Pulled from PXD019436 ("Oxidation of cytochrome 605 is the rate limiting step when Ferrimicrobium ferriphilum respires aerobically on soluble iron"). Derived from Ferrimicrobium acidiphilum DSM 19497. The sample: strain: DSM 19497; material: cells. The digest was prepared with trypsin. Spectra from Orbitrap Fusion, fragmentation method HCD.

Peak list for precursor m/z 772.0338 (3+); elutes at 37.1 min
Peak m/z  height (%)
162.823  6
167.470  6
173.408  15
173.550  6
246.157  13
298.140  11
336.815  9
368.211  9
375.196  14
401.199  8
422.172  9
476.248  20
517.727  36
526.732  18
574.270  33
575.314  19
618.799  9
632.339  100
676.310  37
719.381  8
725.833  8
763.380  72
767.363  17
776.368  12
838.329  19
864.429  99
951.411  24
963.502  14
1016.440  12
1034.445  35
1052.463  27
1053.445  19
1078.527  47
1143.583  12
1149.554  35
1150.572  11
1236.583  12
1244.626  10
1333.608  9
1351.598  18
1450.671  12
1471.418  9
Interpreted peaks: [(246.157, "y2 +AR"), (375.196, "y3 +E"), (476.248, "y4 +T"), (575.314, "y5 +V"), (632.339, "y6 +G"), (763.380, "y7 +M"), (864.429, "y8 +T"), (963.502, "y9 +V"), (1078.527, "y10 +D"), (1149.554, "y11 +A"), (838.329, "b7"), (951.411, "b8 +I"), (1052.463, "b9 +T"), (526.732, "b9^2+"), (1236.583, "b11 +LA"), (618.799, "b11^2+"), (1351.598, "b12 +D"), (676.310, "b12^2+"), (1450.671, "b13 +V"), (725.833, "b13^2+"), (776.368, "b14^2+ +T"), (1244.626, "y12-18"), (1034.445, "b9-18"), (517.727, "b9-18^2+"), (574.270, "b10-18^2+"), (1333.608, "b12-18"), (767.363, "b14-18^2+")]
Peptide: Q[Deamidated]HPSEEEITLADVTMGVTEAR
Probability: 0.90
Modified residues: deamidation on Q1
Elemental formula: C96H156N26O38S
Calculated monoisotopic mass: 2313.0795 Da
Mass error: +0.0 ppm
Backbone bonds with an ion: 13 of 20
Protein match: Orc1-like AAA ATPase domain-containing protein (FEAC_20330, A0A0D8FSQ2)
Protein positions: 263-283
Taxon: Ferrimicrobium acidiphilum
Order not fixed by the main ion series: Q1-E7, A20-R21